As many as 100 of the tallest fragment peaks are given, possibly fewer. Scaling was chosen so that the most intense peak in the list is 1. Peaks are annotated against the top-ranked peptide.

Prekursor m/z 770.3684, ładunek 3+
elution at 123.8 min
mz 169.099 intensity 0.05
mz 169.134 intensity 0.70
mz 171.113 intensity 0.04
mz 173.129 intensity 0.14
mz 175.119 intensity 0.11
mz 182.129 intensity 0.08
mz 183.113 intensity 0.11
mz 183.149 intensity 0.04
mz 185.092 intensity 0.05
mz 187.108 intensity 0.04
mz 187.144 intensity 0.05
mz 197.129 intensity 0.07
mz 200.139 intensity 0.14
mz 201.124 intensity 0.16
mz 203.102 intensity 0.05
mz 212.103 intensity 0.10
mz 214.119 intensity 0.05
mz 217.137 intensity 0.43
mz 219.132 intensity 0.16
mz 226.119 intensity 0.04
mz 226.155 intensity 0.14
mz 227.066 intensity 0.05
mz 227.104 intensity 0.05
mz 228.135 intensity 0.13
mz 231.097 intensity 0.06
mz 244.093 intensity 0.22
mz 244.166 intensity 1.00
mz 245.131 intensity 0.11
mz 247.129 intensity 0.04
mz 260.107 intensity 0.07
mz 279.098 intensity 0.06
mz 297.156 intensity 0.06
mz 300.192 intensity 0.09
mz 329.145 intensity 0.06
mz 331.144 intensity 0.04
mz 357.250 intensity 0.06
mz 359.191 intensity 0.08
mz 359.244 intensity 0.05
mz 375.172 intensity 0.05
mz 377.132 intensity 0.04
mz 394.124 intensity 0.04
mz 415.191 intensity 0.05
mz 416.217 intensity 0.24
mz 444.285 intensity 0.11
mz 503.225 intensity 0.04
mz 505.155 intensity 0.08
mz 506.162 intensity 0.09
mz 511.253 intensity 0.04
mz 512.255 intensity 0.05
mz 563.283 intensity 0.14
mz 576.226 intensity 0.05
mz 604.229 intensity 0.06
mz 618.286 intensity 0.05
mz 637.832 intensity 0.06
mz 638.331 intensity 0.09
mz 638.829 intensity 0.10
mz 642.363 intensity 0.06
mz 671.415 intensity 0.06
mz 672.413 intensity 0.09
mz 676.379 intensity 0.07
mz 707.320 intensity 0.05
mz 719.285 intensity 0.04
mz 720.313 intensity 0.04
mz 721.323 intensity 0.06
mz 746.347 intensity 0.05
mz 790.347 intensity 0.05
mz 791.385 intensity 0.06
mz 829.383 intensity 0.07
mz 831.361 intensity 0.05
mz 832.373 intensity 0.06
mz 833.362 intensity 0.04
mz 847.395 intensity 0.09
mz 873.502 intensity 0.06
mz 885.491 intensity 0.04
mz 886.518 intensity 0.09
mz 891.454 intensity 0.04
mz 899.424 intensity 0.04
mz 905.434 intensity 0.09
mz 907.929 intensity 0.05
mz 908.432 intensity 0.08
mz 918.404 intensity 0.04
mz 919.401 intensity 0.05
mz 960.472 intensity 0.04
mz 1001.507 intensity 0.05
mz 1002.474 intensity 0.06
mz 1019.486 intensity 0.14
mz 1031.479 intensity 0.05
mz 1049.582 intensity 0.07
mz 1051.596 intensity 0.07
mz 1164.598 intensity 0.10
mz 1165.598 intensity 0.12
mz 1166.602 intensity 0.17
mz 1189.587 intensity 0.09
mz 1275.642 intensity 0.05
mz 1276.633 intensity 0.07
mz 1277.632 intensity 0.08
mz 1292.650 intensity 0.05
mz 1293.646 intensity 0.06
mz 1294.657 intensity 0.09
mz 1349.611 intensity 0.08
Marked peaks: 359.191 (y3) | 416.217 (y4) | 563.283 (y5) | 676.379 (y6) | 791.385 (y7) | 905.434 (y8) | 1019.486 (y9) | 1189.587 (y11) | 1349.611 (y12) | 618.286 (b5) | 746.347 (b6) | 847.395 (b7) | 960.472 (b8) | 226.119 (b2-H2O) | 227.104 (b2-NH3) | 829.383 (b7-H2O) | 415.191 (b7-H2O++)
Possible peptides: {"KDPNYQTLC[+57.0215]GLNNDLFGPDK": 0.85, "KDPNYQTLC[+57.0215]GLNNDLFGDPK": 0.15}
Calculated monoisotopic mass: 2308.0794 Da
Cleavages seen: 12 of 19
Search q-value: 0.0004
Protein match: Uncharacterized protein (CELE_ZC376.8, O62502)
Location: 159-178
Protein's organism: Caenorhabditis elegans
Precursor neutral mass: 2308.083 Da
Residues whose order the peaks leave open: K1-Y5, G10-L11, P18-K20

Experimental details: Organisms in this study: Caenorhabditis elegans and Homo sapiens. Proteins were proteolysed with trypsin. The peptide ions were fragmented by HCD; the mass spectrometer was Q Exactive HF.